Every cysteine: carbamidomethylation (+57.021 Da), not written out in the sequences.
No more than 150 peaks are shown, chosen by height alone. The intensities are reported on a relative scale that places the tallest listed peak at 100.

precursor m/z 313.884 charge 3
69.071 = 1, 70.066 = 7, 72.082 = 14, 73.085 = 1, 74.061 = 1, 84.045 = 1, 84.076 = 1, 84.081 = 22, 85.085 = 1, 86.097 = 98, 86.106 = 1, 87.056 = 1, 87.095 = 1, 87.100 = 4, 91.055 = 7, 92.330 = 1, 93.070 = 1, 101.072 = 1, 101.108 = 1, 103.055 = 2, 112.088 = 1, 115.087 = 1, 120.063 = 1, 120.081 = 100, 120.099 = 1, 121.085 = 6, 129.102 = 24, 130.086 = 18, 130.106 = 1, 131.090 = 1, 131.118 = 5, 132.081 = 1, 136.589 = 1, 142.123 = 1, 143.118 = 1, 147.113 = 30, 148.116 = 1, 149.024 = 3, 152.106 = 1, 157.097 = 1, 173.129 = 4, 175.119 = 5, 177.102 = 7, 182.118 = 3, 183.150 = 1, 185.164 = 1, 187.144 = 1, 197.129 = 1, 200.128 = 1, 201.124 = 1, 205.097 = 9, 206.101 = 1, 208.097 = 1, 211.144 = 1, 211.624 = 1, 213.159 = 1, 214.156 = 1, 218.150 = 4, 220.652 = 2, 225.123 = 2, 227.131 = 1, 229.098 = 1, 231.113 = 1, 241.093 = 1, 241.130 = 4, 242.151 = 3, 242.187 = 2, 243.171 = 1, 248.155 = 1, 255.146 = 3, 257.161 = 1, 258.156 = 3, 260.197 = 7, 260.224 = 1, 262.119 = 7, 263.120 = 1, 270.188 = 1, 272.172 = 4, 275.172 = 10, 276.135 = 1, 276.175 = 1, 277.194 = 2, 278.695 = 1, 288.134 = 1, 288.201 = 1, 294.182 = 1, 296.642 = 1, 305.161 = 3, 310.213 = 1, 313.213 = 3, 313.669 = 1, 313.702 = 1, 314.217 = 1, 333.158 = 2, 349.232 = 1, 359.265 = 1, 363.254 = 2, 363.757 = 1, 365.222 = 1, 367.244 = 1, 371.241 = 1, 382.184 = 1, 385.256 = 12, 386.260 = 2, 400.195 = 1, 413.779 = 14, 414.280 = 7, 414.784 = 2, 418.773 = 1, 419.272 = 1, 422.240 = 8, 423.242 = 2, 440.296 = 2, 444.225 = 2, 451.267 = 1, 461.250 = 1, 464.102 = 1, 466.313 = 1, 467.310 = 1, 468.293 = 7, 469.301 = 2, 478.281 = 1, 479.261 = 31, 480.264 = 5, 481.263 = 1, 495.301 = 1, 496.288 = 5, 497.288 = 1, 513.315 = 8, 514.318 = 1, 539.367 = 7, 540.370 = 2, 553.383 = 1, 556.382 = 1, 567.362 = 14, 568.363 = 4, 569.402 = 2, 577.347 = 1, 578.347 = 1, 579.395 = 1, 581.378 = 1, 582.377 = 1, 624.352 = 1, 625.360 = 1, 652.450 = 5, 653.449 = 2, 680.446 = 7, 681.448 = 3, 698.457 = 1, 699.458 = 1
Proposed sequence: LTRPLVLK (secure, 99%)
Modifications: none | Matched intensity: 45% | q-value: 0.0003 | Protein match: Copine-3 (Cpne3, Q8BT60) | Protein's organism: Mus musculus | Measured neutral mass: 938.630 Da | Residues whose order the peaks leave open: none
Fragment annotation:
70.07: P immonium
72.08: V immonium
73.09: V immonium M+1
74.06: y1++
84.08: K-NH3 immonium
85.09: K-NH3 immonium M+1
86.10: L/I immonium
101.11: K immonium
112.09: R-NH3 immonium
129.10: y1-H2O+
130.09: y1-NH3+
130.11: y1-H2O+ M+1
131.09: y1-NH3+ M+1
147.11: y1+
148.12: y1+ M+1
187.14: a2+
197.13: b2-H2O+
242.19: y2-H2O+
243.17: y2-NH3+
260.20: y2+
310.21: PLV internal
359.27: y3+
363.25: y6++
363.76: y6++ M+1
367.24: RPL internal
371.24: b3+
413.78: y7++
414.28: y7++ M+1
414.78: y7++ M+2
440.30: a4+
451.27: b4-NH3+
466.31: RPLV internal
468.29: b4+
469.30: b4+ M+1
553.38: a5+
569.40: y5+
581.38: b5+
582.38: b5+ M+1
652.45: a6+
653.45: a6+ M+1
680.45: b6+
681.45: b6+ M+1

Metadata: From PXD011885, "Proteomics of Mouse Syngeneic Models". The sample was obtained from Mus musculus. Lysis in 100 mM sodium carbonate; 20,000 g pellet as membrane fraction solubilised in RIPA; FASP digestion with trypsin/LysC; nano-LC C18 EASY-Spray column on Q Exactive, label-free (LFQ). Sample details: strain: LLCsr; tumor type: lung cancer; extract: membrane-enriched fraction. Cleaved with trypsin. MS instrument: Q Exactive | fragmentation: HCD.